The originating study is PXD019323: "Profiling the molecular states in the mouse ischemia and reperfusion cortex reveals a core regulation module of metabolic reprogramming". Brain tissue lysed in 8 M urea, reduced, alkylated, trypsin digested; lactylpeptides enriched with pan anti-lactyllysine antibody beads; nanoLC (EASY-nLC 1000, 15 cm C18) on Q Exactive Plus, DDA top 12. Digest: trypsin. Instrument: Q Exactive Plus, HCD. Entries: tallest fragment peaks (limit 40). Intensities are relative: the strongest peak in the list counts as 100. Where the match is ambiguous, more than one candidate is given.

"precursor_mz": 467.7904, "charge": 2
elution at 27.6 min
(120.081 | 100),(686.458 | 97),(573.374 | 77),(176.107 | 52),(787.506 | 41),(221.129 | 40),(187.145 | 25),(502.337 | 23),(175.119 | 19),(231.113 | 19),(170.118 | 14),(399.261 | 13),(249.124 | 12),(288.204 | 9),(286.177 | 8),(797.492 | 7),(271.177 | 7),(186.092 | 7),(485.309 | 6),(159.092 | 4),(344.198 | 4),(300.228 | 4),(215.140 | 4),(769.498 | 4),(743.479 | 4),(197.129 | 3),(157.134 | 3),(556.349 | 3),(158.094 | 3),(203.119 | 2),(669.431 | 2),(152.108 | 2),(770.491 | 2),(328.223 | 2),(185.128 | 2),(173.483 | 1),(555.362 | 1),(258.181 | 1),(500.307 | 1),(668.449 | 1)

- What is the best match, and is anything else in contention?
  FTLAK(hib)IR [90%]

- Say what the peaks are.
  120.081 [imm F] | 157.134 [LA-28 internal] | 158.094 [y1-17] | 175.119 [y1] | 185.128 [LA internal] | 187.145 [TL-28 internal] | 197.129 [TL-18 internal] | 215.140 [TL internal] | 221.129 [a2] | 231.113 [b2-18] | 249.124 [b2] | 258.181 [AK(hib)-28 internal] | 271.177 [y2-17] | 286.177 [AK(hib) internal] | 288.204 [y2] | 300.228 [K(hib)I-28 internal] | 328.223 [K(hib)I internal] | 344.198 [b3-18] | 399.261 [LAK(hib) internal] | 485.309 [y3-17] | 500.307 [TLAK(hib) internal] | 502.337 [y3] | 555.362 [y4-18] | 556.349 [y4-17] | 573.374 [y4] | 669.431 [y5-17] | 686.458 [y5] | 769.498 [y6-18] | 787.506 [y6]

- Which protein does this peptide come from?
  Small ribosomal subunit protein uS4 (Rps9, Q6ZWN5), residues 48 to 54.

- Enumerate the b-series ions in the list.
  b2.

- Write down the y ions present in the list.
  y1, y2, y3, y4, y5 and y6.

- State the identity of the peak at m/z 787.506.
  The ion observed at m/z 787.506 is y6. It represents the last 6 residues (TLAKIR), charge 1+.